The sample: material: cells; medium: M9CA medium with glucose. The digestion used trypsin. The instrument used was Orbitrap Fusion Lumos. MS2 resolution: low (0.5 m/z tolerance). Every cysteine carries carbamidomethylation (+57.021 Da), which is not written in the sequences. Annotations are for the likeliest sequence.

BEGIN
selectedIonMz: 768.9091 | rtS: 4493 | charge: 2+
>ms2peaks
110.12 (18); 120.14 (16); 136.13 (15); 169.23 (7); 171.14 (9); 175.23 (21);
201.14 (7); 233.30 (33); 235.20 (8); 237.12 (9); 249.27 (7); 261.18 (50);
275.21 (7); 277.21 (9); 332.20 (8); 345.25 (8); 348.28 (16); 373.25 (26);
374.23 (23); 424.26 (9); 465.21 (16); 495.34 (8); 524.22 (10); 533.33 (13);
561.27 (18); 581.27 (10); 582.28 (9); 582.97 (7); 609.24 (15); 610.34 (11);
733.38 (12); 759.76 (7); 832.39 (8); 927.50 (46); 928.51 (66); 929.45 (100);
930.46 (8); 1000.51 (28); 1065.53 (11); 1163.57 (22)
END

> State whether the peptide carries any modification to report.
No, none.

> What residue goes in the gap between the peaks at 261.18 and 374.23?
Delta = 113.05; match: leucine or isoleucine (L/I) (residue mass 113.08).

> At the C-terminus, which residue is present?
R, arginine.

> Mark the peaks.
y1 175.23
y3 345.25
y5 561.27
y7 733.38
y8 832.39
y9 929.45
y9(2+) 465.21
y10 1000.51
y11 1163.57
b2 261.18
b3 374.23
a2 233.30
precursor-H2O(2+) 759.76
imm F 120.14
imm Y 136.13
y9 iso1 930.46

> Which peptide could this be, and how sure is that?
LFLYAPVGDSEAVR (99%)